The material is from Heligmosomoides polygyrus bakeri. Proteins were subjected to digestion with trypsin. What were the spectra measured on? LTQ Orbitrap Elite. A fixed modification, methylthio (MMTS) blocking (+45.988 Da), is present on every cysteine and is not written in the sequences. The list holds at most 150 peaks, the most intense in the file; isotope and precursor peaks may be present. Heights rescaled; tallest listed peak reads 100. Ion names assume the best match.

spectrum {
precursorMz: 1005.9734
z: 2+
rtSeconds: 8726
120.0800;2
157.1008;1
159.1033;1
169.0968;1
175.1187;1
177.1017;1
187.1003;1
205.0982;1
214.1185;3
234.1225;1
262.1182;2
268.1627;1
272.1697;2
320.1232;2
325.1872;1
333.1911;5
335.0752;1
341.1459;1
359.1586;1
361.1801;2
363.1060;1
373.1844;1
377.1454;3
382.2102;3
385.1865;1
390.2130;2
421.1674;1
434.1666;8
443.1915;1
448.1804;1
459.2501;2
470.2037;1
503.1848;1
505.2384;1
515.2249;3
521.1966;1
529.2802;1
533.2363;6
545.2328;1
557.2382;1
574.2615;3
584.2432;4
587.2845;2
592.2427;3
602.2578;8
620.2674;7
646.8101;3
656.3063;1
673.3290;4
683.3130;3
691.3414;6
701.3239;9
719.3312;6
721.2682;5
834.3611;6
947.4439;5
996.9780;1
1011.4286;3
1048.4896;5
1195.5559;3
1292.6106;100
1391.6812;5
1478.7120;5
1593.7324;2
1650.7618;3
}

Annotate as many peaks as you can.
175.1187: y1, 272.1697: y2, 421.1674: y3, 721.2682: y6, 834.3611: y7, 947.4439: y8, 1048.4896: y9, 1195.5559: y10, 1292.6106: y11, 646.8101: y11^2, 1391.6812: y12, 1478.7120: y13, 1593.7324: y14, 1650.7618: y15, 214.1185: b3, 533.2363: b6, 620.2674: b7, 719.3312: b8, 515.2249: b6-H2O, 602.2578: b7-H2O, 701.3239: b8-H2O, 505.2384: a6, 691.3414: a8, 996.9780: prec-H2O^2, 177.1017: internal-GF-CO, 205.0982: internal-GF, 262.1182: internal-GGF, 320.1232: internal-FGD, 359.1586: internal-GDSV, 377.1454: internal-GFGD, 120.0800: immonium F

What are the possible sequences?
  VGGFGDSVPFTLIENGCPR [very high]

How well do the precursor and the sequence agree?
The m/z calculates to 1005.9742, so the error is -0.8 ppm.

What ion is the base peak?
For m/z 1292.6106, the assignment is y11: the last 11 residues (PFTLIENGCPR), charge 1+.

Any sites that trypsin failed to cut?
There are none.